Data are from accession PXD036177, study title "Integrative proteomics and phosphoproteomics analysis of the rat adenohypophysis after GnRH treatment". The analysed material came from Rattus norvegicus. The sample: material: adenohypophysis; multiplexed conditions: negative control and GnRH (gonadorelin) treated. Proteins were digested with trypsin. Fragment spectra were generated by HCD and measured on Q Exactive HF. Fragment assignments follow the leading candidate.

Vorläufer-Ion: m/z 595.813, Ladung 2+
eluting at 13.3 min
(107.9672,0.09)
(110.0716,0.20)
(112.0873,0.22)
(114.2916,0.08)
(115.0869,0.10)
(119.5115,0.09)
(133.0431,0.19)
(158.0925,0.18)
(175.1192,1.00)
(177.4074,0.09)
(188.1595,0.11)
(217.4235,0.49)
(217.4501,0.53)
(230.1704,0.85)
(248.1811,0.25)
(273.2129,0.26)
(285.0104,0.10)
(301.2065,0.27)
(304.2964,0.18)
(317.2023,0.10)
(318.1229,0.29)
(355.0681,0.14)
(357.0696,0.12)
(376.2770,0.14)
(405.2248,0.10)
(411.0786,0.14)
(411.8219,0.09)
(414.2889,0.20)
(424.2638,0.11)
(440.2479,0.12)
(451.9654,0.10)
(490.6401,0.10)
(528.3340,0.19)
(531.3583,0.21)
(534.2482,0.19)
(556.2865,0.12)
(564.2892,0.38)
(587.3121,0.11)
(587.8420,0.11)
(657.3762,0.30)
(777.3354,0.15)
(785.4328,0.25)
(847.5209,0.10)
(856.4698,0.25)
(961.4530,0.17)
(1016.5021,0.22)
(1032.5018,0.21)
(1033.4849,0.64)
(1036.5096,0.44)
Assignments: y1 = 175.12, intact tag = 230.17, b4 = 657.38, y2-NH3 = 318.12, b1 = 301.21, a1 = 273.21, b6 = 856.47, b5 = 785.43, b7 = 1016.50, imm R-NH3 = 112.09, b2 = 414.29, y4 = 534.25, b3 = 528.33, imm C(cam) = 133.04, y1-NH3 = 158.09, y6 = 777.34
Peptide: [TMT6plex]-ALNEQAC[Carbamidomethyl]R, probability 0.99
Modified residues: a TMT 6/10/11-plex tag on the N-terminus and carbamidomethylation on C7
Chemical formula: C45[13C]4H84N15[15N]O16S
Theoretical neutral mass: 1189.6076 Da
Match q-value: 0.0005
Protein: C2CD2-like (C2cd2l, F7EUW3)
Species: Rattus norvegicus
Order taken from the database: none